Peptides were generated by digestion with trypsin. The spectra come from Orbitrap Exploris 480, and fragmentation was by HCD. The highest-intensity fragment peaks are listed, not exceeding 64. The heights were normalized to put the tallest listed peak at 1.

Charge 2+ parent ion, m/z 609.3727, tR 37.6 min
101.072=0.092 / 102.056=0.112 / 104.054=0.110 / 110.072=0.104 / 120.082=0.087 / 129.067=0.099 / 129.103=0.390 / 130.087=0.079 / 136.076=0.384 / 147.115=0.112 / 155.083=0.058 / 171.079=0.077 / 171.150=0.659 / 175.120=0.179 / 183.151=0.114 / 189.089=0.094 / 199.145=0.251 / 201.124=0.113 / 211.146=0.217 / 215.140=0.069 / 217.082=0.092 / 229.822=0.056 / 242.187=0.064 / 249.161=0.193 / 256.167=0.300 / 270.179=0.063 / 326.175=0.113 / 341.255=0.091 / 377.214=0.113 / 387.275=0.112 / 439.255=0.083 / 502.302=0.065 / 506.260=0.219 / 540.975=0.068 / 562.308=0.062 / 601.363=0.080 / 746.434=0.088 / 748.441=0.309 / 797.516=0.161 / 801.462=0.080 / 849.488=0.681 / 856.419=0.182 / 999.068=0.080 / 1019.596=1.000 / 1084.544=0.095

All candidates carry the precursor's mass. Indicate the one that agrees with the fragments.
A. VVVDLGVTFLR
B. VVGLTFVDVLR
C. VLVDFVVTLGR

Chosen: B (VVGLTFVDVLR). How many b and y ions match? 3 for A, 8 for B and 1 for C.

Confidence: 99%
Matched peaks:
  1019.60 y9+
  849.49 y7+
  171.15 a2+
  748.44 y6+
  256.17 b3+
  199.15 b2+
  175.12 y1+
  387.28 y3+
  120.08 Imm-F
  215.14 int. LT
  502.30 y4+